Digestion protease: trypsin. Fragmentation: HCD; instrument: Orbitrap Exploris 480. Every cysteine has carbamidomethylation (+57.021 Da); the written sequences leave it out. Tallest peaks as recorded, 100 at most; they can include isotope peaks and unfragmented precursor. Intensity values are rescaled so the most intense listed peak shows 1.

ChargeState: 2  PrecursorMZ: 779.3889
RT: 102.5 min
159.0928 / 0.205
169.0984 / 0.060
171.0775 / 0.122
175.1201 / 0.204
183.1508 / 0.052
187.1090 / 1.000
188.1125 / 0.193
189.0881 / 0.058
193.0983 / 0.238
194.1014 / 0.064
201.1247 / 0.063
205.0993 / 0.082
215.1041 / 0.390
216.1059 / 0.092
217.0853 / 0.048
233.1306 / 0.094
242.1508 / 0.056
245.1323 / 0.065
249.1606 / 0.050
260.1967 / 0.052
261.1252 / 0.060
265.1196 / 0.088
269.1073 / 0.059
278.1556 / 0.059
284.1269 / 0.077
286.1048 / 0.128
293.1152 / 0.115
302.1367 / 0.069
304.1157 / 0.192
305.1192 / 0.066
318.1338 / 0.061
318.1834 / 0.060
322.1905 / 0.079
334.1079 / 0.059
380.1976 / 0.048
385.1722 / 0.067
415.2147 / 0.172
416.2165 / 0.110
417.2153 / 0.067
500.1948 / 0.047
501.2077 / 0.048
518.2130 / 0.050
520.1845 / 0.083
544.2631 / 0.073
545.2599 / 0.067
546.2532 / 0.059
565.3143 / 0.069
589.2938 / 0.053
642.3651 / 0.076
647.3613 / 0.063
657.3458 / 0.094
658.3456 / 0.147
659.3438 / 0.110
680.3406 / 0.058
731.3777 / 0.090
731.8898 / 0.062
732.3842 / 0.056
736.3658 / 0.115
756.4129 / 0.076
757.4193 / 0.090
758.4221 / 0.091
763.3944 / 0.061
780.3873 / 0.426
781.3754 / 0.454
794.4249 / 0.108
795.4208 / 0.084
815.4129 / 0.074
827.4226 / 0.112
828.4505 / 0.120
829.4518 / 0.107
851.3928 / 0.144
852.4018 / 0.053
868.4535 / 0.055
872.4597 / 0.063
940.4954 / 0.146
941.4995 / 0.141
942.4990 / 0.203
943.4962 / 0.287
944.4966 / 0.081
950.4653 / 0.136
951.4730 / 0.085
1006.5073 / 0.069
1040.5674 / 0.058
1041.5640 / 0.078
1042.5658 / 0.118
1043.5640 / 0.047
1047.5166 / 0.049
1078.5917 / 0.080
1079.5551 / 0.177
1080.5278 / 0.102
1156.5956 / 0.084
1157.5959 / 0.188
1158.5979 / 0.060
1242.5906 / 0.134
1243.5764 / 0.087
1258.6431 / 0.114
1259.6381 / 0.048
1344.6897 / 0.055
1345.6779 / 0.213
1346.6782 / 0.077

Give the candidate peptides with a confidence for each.
- DVSTDVNAVLEHMK, almost certain

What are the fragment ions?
{"278.1556": "y2", "415.2147": "y3", "544.2631": "y4", "657.3458": "y5", "756.4129": "y6", "1040.5674": "y9", "215.1041": "b2", "302.1367": "b3", "518.2130": "b5", "261.1252": "y2-NH3", "284.1269": "b3-H2O", "385.1722": "b4-H2O", "187.1090": "a2", "286.1048": "STD-H2O internal", "304.1157": "STD internal", "380.1976": "LEH internal", "188.1125": "a2 isotope", "216.1059": "b2 isotope", "305.1192": "STD internal isotope"}

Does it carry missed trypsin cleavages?
Count: 0.

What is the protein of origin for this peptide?
Glucose-6-phosphate isomerase (778462, Q2F5I6), residues 121 to 134.

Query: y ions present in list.
y2, y3, y4, y5, y6 and y9.